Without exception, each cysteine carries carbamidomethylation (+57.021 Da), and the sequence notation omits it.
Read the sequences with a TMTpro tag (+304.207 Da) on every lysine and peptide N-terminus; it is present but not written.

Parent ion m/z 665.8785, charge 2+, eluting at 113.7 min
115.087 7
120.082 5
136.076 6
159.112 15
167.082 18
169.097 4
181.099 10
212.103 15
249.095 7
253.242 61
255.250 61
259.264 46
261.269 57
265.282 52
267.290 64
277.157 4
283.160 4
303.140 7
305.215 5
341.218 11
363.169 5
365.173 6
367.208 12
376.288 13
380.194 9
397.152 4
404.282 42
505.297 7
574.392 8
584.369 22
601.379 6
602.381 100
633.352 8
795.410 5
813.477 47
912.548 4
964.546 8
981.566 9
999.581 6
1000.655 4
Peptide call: VPTPNVSVVD [almost certain, 98%]
Modified residues: only the fixed ones | Molecular formula: C53[13C]7H100N12[15N]2O19 | Mass error: -3.0 ppm | Intensity explained: 33% | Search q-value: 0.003 | Neutral mass: 1329.742 Da | Residues the ladder does not order: P2-T3, P4-N5, V8-D10
Explained peaks:
602.38: b3
813.48: b5
404.28: b1
584.37: b3-H2O
376.29: a1
981.57: b7-H2O
574.39: a3
999.58: b7
305.22: intact tag
912.55: b6

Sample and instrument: Sample organism: Cricetulus griseus. Recorded for this sample: run type: fraction series; strain: CHO-K1 GS; material: cells; extract: tryptic peptides, high pH reversed-phase fraction; fraction: fraction 2. The protease used was trypsin. Spectra were acquired on timsTOF Pro.